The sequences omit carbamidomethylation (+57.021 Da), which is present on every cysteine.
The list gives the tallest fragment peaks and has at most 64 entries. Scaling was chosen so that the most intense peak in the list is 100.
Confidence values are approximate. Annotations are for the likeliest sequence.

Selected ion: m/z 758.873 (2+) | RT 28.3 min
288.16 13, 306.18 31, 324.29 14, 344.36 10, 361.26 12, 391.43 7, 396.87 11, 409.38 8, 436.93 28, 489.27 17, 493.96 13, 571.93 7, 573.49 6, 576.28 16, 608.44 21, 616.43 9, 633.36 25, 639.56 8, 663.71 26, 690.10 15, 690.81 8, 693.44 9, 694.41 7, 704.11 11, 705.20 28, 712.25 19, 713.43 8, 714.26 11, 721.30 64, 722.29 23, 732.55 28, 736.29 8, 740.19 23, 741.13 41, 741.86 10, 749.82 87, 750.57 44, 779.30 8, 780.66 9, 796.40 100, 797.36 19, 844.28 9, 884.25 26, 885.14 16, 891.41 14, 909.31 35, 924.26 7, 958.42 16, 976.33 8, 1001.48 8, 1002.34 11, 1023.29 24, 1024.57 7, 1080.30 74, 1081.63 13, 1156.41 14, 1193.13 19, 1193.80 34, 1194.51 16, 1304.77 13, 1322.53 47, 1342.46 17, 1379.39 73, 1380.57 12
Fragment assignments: {"y2 or b7++": 361.26, "b4": 436.93, "y3": 489.27, "b5": 493.96, "y4": 576.28, "y5": 633.36, "y12++": 690.10, "b7-NH3": 704.11, "b7": 721.30, "b7 isotope": 722.29, "prec-H2O++": 749.82, "y6-NH3": 779.30, "y6": 796.40, "y6 isotope": 797.36, "b8": 884.25, "b8 isotope": 885.14, "y7": 909.31, "b9-NH3": 924.26, "y8": 1023.29, "y9": 1080.30, "b11": 1156.41, "y10": 1193.80, "y11": 1322.53, "b12": 1342.46, "y12": 1379.39, "y12 isotope": 1380.57}
Peptide call: HGELGNIYGSQWR (confidence 99%)
Formula: C67H97N21O20 | Theoretical neutral mass: 1515.7219 Da | Bond coverage: 12 of 12 | Taxon: Trichococcus patagoniensis | Measured neutral mass: 1515.731 Da

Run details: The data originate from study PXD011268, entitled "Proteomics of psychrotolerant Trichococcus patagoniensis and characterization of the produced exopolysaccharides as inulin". The sample originates from Trichococcus patagoniensis. Conditions of this sample: strain: DSM 18806T; material: cells; treatment: growth at 30 °C; extract: French press lysate, in-gel tryptic digest; fraction: gel slice c. Cleaved with trypsin. Instrument: LTQ Orbitrap; fragmentation: CID. Fragment tolerance: 0.5 m/z.